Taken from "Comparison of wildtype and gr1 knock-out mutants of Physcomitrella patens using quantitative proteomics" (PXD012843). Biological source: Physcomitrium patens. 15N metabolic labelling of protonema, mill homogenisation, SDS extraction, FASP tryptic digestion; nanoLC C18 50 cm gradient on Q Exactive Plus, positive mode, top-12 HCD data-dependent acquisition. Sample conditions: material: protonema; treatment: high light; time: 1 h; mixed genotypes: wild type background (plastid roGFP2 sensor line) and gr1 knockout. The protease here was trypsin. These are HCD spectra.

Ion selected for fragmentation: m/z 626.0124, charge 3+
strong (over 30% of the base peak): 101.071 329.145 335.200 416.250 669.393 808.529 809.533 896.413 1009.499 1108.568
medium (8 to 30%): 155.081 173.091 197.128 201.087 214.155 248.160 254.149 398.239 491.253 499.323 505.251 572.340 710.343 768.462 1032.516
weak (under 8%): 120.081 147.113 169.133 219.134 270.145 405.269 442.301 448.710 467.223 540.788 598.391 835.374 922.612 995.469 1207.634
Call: IGSDSHLGELVVPGVPATK - 0.99
Mods: none; Theoretical neutral mass: 1875.0102 Da; Precursor error: +2.8 ppm; Matched intensity: 60%; Cleavages seen: 9 of 18; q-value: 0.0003; Precursor neutral mass: 1875.015 Da; Residues the ladder does not order: I1-L7, G8-E9, G14-V15, P16-A17
Labelled peaks: 147.113 y1+; 248.160 y2+; 416.250 y4+; 572.340 y6+; 669.393 y7+; 335.200 y7++; 768.462 y8+; 710.343 b7+; 896.413 b9+; 448.710 b9++; 1009.499 b10+; 505.251 b10++; 1108.568 b11+; 1207.634 b12+; 398.239 y4-H2O+; 155.081 PG internal; 169.133 VP-CO internal; 173.091 AT internal; 197.128 VP internal; 254.149 VPG internal; 270.145 PAT internal